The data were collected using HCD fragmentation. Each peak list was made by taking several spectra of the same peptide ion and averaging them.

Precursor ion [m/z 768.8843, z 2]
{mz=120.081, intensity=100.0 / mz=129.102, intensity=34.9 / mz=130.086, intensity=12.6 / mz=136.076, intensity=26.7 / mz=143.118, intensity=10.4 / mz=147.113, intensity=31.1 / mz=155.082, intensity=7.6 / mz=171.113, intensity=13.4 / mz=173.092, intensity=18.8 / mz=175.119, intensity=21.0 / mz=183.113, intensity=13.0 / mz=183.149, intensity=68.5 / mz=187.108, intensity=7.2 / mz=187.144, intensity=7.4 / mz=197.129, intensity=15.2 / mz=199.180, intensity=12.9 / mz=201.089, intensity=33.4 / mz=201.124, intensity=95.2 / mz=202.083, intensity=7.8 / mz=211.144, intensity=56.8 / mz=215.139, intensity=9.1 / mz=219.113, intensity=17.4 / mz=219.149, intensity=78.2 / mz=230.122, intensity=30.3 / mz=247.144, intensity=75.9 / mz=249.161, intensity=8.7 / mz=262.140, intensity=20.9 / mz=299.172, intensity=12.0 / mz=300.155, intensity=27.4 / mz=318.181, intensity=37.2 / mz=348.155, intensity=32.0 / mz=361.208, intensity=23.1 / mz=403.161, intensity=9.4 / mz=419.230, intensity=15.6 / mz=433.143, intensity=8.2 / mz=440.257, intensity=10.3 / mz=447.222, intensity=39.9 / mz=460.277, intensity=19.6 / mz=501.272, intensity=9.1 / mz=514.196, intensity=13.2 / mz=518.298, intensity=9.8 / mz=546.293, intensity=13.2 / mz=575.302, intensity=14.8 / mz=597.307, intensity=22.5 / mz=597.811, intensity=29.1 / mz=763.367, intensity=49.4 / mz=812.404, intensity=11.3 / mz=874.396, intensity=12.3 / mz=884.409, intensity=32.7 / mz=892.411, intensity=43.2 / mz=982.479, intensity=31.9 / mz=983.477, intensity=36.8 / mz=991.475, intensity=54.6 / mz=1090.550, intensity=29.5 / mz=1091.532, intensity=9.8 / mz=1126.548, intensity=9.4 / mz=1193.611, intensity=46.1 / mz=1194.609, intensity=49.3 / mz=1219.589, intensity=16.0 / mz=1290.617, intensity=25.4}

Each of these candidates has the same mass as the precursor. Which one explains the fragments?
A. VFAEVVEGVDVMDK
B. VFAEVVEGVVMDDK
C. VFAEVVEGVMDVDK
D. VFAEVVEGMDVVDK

Best fit: D
b and y ions matched: 12 for A, 12 for B, 13 for C and 15 for D.

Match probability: 0.99
Identified fragments:
m/z 147.113: y1
m/z 262.140: y2
m/z 361.208: y3
m/z 460.277: y4
m/z 575.302: y5
m/z 763.367: y7
m/z 892.411: y8
m/z 991.475: y9
m/z 1090.550: y10
m/z 1219.589: y11
m/z 1290.617: y12
m/z 247.144: b2
m/z 318.181: b3
m/z 447.222: b4
m/z 546.293: b5
m/z 129.102: y1-H2O
m/z 130.086: y1-NH3
m/z 874.396: y8-H2O
m/z 219.149: a2
m/z 419.230: a4
m/z 518.298: a5
m/z 173.092: internal AE-CO
m/z 201.089: internal AE
m/z 219.113: internal FA
m/z 300.155: internal AEV
m/z 348.155: internal FAE
m/z 403.161: internal GMDV
m/z 433.143: internal EGMD
m/z 120.081: immonium F